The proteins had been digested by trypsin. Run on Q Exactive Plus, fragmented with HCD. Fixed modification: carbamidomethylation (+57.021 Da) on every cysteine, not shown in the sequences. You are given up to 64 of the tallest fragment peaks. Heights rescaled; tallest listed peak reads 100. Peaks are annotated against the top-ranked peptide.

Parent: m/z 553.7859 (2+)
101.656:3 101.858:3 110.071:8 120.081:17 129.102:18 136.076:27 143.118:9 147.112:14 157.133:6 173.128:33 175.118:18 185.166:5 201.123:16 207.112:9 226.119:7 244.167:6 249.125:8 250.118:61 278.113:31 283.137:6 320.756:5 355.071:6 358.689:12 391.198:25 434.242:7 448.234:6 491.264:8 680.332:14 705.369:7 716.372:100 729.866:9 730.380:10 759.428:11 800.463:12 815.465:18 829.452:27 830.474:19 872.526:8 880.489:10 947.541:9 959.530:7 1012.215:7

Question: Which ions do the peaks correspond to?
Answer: 129.10 is y1-H2O, 136.08 is imm Y, 147.11 is y1, 226.12 is int. PQ, 250.12 is a2, 278.11 is b2, 283.14 is int. PQG, 358.69 is y6++, 391.20 is b3, 434.24 is y3, 491.26 is y4, 716.37 is y6, 829.45 is y7

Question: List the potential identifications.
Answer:
1) NYIPQGWTK: 0.99

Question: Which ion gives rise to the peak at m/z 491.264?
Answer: The m/z 491.264 peak is y4, meaning the last 4 residues (GWTK), charge 1+.

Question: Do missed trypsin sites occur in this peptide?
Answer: There are none.

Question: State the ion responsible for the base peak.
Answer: m/z 716.372: y6, the last 6 residues (PQGWTK), charge 1+.

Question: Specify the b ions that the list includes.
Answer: b2 and b3.